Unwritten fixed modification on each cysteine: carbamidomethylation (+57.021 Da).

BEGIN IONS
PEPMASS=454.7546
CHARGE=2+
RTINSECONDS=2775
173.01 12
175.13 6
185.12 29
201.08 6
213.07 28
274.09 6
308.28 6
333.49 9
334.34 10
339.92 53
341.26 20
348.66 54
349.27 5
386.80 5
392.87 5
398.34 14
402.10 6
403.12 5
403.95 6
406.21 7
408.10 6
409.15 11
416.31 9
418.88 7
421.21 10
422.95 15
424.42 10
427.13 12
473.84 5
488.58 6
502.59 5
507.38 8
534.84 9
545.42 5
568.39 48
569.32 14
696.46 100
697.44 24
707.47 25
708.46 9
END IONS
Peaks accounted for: 175.13 y1, 274.09 y2, 421.21 y3, 568.39 y4, 696.46 y5, 348.66 y5++, 398.34 y6++, 213.07 b2, 341.26 b3, 185.12 a2, 569.32 y4 isotope, 697.44 y5 isotope
Best hit: LVQFM[Oxidation]VR
Probability correct: 0.99
Not ruled out: none
Mods: oxidation on M5; Molecular formula: C41H69N11O10S; Precursor error: -0.3 ppm; Matched intensity: 56%; Precursor neutral mass: 907.495 Da; Stretches of unproven order: none

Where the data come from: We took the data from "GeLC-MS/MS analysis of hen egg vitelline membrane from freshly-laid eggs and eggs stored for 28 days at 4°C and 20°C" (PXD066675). The sample is from Gallus gallus. Conditions of this sample: strain: Lohmann Tradition laying hens; material: egg vitelline membrane; time: 28 days storage; treatment: storage at 4 °C. Proteins were subjected to digestion with trypsin. MS instrument: LTQ Orbitrap Velos. Expect fragment mass errors of up to 0.5 m/z.